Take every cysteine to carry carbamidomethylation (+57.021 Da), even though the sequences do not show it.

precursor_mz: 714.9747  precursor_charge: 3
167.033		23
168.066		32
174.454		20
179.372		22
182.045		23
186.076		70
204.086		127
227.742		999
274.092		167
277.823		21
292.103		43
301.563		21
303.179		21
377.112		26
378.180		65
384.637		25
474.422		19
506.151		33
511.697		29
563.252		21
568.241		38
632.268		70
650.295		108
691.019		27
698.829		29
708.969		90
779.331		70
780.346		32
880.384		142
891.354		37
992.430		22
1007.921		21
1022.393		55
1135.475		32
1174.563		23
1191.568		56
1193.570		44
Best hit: CSEEKQEMLQTEGSQCAK 0.99
Elemental formula: C83H139N25O35S3 | Bonds covered: 9 of 17
What each peak is:
- 880.384: y8
- 650.295: y6
- 708.969: p-H2O 3+
- 779.331: y7
- 632.268: b10 2+
- 378.180: y3
- 1022.393: b8
- 568.241: b9 2+
- 891.354: b7
- 506.151: b4
- 1135.475: b9
- 511.697: b8 2+
- 377.112: b3

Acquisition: Proteins were proteolysed with trypsin. Spectra were acquired by HCD fragmentation.